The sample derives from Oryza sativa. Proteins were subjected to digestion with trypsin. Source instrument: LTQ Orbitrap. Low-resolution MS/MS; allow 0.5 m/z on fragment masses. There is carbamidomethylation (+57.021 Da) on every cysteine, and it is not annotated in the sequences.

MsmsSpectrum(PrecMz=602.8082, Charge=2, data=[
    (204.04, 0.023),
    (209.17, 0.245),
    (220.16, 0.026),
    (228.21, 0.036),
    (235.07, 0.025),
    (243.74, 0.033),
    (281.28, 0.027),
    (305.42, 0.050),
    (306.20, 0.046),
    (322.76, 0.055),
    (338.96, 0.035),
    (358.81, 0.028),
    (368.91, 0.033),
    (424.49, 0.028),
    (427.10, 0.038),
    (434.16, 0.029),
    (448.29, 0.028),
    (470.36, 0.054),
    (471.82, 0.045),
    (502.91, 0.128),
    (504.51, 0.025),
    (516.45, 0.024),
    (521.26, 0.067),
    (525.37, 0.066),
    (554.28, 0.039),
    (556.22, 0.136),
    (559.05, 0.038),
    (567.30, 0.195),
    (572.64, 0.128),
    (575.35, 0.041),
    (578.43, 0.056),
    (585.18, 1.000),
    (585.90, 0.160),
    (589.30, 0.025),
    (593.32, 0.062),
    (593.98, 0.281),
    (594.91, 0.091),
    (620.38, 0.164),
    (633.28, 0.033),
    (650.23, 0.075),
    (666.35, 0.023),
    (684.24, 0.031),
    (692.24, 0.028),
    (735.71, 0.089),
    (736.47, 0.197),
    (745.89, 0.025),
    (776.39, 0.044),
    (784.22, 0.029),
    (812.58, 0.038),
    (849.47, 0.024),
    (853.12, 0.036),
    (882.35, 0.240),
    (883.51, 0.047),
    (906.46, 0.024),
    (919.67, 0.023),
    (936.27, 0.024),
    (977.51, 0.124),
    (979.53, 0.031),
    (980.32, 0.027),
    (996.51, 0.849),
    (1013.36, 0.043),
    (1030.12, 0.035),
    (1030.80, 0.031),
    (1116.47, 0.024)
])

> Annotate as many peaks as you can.
585.18 (b5+), 996.51 (y8+), 593.98 (precursor-H2O++), 209.17 (b2+), 882.35 (y7+), 567.30 (b5-H2O+ or y9++), 620.38 (y5+), 521.26 (y4+), 470.36 (b4+), 812.58 (b7+), 684.24 (b6+), 979.53 (y8-NH3+), 1116.47 (y9-NH3+), 666.35 (b6-H2O+)

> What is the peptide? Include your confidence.
AHNFDVQAFR
Confidence in the match: 0.90

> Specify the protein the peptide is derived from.
Beta-ureidopropionase (OJ1753_E03.112, B9FX93), residues 73 to 82.